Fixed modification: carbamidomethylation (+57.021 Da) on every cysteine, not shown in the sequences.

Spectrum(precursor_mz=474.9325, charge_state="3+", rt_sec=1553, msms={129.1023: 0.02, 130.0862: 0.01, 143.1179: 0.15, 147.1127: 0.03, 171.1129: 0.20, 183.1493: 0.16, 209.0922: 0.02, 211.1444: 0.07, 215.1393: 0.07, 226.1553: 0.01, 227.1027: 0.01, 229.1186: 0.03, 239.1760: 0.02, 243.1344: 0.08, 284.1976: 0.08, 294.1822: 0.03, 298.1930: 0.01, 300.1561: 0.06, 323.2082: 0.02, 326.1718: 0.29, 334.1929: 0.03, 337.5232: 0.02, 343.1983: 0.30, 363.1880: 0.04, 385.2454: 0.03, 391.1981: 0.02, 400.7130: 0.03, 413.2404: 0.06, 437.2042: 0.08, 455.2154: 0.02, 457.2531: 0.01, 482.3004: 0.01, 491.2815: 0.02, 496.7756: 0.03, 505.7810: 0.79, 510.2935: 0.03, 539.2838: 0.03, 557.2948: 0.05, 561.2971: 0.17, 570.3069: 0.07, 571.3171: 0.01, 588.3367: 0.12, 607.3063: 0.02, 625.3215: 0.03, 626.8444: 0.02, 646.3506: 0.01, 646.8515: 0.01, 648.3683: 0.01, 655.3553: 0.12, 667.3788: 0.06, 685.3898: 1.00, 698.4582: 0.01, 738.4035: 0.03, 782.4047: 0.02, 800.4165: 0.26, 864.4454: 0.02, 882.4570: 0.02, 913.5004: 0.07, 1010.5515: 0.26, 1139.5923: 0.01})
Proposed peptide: LGLEPIDPPKSEK
Match confidence: firm, 99%
Mods: none; Calculated mass: 1421.7766 Da; Intensity explained: 93%; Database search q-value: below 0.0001; From protein: Cytochrome c oxidase subunit 1 (ctaD2, A0A0D8FS82); Protein positions: 97-109; Neutral mass: 1421.776 Da; Peptide ends: one end was not made by the enzyme
Marked peaks: 129.1023 is y1-H2O, 130.0862 is y1-NH3, 143.1179 is a2, 147.1127 is y1, 171.1129 is b2, 183.1493 is int. PI-CO, 209.0922 is int. EP-H2O, 211.1444 is int. PI, 215.1393 is int. LE-CO, 226.1553 is int. PK, 227.1027 is int. EP, 229.1186 is int. ID, 243.1344 is int. LE, 284.1976 is b3, 300.1561 is int. GLE, 323.2082 is int. PPK, 326.1718 is int. PID, 334.1929 is y6-H2O(2+), 343.1983 is y6(2+), 363.1880 is y3, 385.2454 is a4, 400.7130 is y7(2+), 413.2404 is b4, 455.2154 is int. EPID, 457.2531 is y8(2+), 482.3004 is a5, 491.2815 is y4, 496.7756 is y9-H2O(2+), 505.7810 is y9(2+), 510.2935 is b5, 539.2838 is int. PPKSE, 561.2971 is y10-H2O(2+), 570.3069 is y10(2+), 588.3367 is y5, 626.8444 is y11(2+), 646.3506 is y12-H2O(2+), 646.8515 is y12-H2O(2+)+i, 648.3683 is int. PIDPPK, 655.3553 is y12(2+), 667.3788 is y6-H2O, 685.3898 is y6, 738.4035 is b7, 782.4047 is y7-H2O, 800.4165 is y7, 913.5004 is y8, 1010.5515 is y9, 1139.5923 is y10

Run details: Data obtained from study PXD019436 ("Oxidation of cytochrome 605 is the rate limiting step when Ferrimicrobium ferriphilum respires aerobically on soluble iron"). In terms of species, the sample is from Ferrimicrobium acidiphilum DSM 19497. The peptides result from digestion with trypsin. Instrument: Orbitrap Fusion (fragmentation by HCD).